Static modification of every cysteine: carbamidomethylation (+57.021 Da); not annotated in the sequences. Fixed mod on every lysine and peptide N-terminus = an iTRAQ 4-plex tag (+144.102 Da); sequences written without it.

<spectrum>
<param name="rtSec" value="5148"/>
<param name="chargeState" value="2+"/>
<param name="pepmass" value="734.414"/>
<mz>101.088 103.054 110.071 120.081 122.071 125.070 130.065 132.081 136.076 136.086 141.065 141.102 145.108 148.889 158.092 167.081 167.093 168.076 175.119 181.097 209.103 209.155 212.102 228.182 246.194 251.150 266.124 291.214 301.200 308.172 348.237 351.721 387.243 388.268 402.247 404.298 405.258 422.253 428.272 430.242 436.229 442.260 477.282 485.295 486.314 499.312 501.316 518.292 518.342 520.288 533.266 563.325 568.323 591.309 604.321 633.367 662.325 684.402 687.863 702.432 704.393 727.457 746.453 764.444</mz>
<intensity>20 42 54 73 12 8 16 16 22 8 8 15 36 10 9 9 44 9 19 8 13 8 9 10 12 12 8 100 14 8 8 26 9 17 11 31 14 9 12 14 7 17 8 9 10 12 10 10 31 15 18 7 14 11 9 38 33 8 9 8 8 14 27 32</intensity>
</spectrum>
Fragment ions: imm. Y = 136.076 | whole tag = 145.108 | y(1) = 291.214 | y(2) = 348.237 | y(3) = 405.258 | y(4) = 568.323 | b(3) = 591.309 | b(4) = 704.393 | y(6) = 764.444
Proposed peptides:
#1 LM[Oxidation]WIPVYGGK, 0.98
Modifications: oxidation on M2
Molecular formula: C65[13C]6H110N14[15N]2O15S
Monoisotopic mass: 1466.8199 Da
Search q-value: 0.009
Protein: Collagen alpha-1(XIV) chain (COL14A1, Q05707)
Location: 656-665
Measured neutral mass: 1466.813 Da
Order not fixed by the main ion series: L1-W3, P5-V6

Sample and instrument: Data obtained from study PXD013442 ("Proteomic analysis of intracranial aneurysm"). The material is from Homo sapiens. Digest: trypsin. The peptide ions were fragmented by HCD; the mass spectrometer was LTQ Orbitrap.